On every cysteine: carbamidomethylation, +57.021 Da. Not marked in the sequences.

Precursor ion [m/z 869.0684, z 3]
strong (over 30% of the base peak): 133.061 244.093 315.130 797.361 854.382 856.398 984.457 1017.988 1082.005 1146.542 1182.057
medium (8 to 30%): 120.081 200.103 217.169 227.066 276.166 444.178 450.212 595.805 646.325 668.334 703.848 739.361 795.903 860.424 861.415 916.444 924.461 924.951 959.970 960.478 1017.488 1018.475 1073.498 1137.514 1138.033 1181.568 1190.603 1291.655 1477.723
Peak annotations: internal-QA = 200.103, b2-17 = 227.066, b2 = 244.093, y2 = 276.166, b3 = 315.130, y11^2+ = 595.805, y12^2+ = 646.325, y13^2+ = 703.848, y14^2+ = 739.361, y15^2+ = 795.903, y16^2+ = 860.424, y17^2+ = 924.461, y18^2+ = 959.970, y18^2+ M+1 = 960.478, y19^2+ = 1017.488, y19^2+ M+1 = 1017.988, y20-17^2+ = 1073.498, y20^2+ = 1082.005, y21-17^2+ = 1137.514, y22^2+ = 1181.568, y11 = 1190.603, y12 = 1291.655, y14 = 1477.723
Sequence: DQAQEDAQEIADTPSGDKTSLETR
Confidence in the match: 99%
PTMs: none | Calculated monoisotopic mass: 2604.1787 Da | Intensity explained: 54% | Bond coverage: 13 of 23 | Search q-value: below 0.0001 | From protein: Annexin (Anxa6, F8WIT2) | Residues the ladder does not order: D1-Q2, P14-E22, T23-R24

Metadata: Derived from Mus musculus. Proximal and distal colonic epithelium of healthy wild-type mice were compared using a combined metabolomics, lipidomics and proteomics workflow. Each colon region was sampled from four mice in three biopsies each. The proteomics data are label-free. Sample details: genotype: wild type; health: healthy. Enzyme used for proteolysis: trypsin. The instrument in this experiment was Q Exactive HF-X; ions were fragmented by HCD.